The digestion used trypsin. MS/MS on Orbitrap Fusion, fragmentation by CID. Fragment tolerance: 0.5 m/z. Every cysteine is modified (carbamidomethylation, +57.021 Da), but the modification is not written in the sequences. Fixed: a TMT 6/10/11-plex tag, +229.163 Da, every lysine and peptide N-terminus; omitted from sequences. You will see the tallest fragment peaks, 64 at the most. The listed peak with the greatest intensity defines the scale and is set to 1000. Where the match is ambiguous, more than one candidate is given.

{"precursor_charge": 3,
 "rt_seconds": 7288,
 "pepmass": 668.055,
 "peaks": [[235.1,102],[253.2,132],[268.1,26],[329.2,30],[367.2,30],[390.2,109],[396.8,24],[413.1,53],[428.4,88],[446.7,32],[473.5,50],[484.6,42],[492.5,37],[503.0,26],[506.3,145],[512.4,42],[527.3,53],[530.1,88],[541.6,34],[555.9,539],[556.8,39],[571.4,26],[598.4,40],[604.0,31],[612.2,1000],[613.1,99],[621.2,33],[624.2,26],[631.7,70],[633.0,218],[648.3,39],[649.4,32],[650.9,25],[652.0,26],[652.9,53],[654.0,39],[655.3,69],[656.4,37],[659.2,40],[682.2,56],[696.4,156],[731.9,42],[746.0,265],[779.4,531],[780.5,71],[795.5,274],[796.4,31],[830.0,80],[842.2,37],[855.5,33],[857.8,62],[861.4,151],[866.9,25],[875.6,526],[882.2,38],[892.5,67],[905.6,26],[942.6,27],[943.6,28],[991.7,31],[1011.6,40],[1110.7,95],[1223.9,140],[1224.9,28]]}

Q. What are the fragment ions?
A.
235.1  y2-H2O
253.2  y2
390.2  y7++
413.1  y3
428.4  b5++
506.3  b7++
512.4  y4
555.9  b8++
612.2  b9++
696.4  b11++
746.0  b12++
779.4  y7
780.5  y7 M+1
795.5  b13++
855.5  b5
875.6  b14++
892.5  y8
991.7  y9
1011.6  b7
1110.7  b8
1223.9  b9
1224.9  b9 M+1

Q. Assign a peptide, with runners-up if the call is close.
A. RLNLEGVVIPAVVCPH
Confidence: confident, 99%

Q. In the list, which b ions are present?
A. b5, b7, b8, b9, b11, b12, b13 and b14.